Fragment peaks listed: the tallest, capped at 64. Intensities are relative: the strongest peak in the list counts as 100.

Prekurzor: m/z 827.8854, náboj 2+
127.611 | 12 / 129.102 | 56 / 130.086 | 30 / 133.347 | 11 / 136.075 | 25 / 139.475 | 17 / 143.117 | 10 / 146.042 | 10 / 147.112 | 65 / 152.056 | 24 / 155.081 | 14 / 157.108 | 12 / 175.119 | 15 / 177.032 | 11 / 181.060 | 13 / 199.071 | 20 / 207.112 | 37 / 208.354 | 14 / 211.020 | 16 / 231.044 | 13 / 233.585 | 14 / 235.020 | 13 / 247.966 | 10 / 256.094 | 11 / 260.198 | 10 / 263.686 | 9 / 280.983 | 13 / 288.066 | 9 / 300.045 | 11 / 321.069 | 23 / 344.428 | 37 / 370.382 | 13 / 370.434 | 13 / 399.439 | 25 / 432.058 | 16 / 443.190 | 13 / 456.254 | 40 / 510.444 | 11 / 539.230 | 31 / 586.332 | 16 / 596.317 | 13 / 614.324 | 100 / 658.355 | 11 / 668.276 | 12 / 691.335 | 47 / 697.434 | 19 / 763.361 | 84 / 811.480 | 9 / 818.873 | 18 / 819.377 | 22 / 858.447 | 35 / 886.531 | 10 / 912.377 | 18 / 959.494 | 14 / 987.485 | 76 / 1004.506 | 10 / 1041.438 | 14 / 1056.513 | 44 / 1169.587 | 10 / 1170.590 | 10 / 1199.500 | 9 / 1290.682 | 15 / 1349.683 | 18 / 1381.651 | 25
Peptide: RAVEGTPFEC(+305.07)LK
Certainty: 0.90
Modified residues: glutathionylation on C10 | Monoisotopic mass: 1653.7491 Da | Intensity explained: 38% | Cleavages seen: 6 of 11 | Protein: Large ribosomal subunit protein uL10 (rplJ, P0A7J5) | Residues: 62-73 | Order not fixed by the main ion series: R1-E4, G5-T6, P7-F8
Peaks accounted for:
614.324,b6
987.485,b9
147.112,y1
129.102,y1-H2O
456.254,b4
858.447,b8
130.086,y1-NH3
819.377,parent-NH3^2
818.873,parent-H2O^2
586.332,a6
959.494,a9
1041.438,y6
596.317,b6-H2O
668.276,y3
260.198,y2
1199.500,y8

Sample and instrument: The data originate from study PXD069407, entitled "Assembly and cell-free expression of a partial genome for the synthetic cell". The sample: material: cell-free expression reaction (PURE system); time: 16 h at 37 °C; extract: tryptic digest. The digestion used trypsin. Source instrument: Q Exactive.